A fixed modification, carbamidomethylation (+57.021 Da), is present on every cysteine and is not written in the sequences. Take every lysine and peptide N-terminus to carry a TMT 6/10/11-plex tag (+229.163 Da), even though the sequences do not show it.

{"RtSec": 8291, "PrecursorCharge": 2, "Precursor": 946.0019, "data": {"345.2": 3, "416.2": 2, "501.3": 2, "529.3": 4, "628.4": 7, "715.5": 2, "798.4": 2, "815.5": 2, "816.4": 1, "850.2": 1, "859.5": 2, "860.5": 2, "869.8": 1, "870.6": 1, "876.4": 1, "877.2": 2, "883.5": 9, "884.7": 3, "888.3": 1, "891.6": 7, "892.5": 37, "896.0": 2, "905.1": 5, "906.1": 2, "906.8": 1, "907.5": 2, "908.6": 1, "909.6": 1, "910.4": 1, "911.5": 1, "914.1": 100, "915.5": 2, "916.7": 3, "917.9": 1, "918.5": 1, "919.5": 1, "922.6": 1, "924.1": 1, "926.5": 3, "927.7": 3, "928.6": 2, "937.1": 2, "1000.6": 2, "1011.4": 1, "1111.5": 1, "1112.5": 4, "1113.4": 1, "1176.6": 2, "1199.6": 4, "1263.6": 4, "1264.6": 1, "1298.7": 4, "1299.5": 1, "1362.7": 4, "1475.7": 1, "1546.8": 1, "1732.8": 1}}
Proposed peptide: DAIVSTQPAMM[+15.9949]VNLR
Probability correct: 55%
Could also be: DAIVSTQPAM[+15.9949]MVNLR, probability 35%
These differ only in where the modification sits.
Observed mass: 1889.989 Da
Annotation (top candidate): {"y11": 1263.6, "b1 +D": 345.2, "b2 +A": 416.2, "b3 +I": 529.3, "b4 +V": 628.4, "b5 +S": 715.5, "b7-18": 926.5, "a7": 916.7, "y11 iso1": 1264.6}

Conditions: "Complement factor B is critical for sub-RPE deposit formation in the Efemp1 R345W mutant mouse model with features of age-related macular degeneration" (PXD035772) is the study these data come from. The sample comes from Mus musculus. The protease here was trypsin. Spectra were acquired by CID fragmentation; the instrument was Orbitrap Fusion Lumos. Expect fragment mass errors of up to 0.5 m/z.